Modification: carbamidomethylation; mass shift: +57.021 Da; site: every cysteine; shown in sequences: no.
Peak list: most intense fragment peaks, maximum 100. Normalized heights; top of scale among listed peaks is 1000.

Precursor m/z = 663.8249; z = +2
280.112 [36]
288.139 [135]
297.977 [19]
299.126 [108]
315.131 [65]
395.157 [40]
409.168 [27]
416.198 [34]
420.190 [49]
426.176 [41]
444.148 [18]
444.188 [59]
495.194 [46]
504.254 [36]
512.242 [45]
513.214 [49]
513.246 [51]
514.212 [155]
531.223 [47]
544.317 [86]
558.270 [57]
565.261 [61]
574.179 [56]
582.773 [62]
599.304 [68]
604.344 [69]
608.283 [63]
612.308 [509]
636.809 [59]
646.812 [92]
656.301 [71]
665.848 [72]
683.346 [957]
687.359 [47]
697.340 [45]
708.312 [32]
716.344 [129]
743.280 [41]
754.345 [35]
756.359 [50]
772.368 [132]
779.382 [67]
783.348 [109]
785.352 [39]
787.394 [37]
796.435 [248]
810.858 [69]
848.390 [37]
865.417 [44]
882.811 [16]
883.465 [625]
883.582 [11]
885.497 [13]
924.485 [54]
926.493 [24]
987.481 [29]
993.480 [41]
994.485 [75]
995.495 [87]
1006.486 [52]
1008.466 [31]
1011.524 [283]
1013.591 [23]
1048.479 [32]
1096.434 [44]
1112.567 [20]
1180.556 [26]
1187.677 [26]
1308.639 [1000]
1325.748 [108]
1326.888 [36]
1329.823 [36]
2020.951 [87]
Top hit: EWQSLAGPHSSK (99%)
Mass error: -0.9 ppm
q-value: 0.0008
Protein's organism: Mus musculus
Observed mass: 1325.635 Da
Residues the ladder does not order: P8-H9
Interpreted peaks:
288.139 → a_2
416.198 → a_3
426.176 → b_3-H2O
444.188 → b_3
513.214 → b_4-H2O
531.223 → b_4
599.304 → y_11++
612.308 → y_6
683.346 → y_7
697.340 → b_6-H2O
754.345 → b_7-H2O
772.368 → b_7
796.435 → y_8
883.465 → y_9
994.485 → y_10-NH3
995.495 → y_10-NH3 13C
1006.486 → b_9
1011.524 → y_10
1180.556 → b_11

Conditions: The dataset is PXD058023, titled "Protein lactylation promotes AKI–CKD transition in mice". The sample under study is from Mus musculus. The sample: material: kidney. The digestion used trypsin. The instrument was timsTOF Pro. Note that fragments of known charge are reported as if singly charged.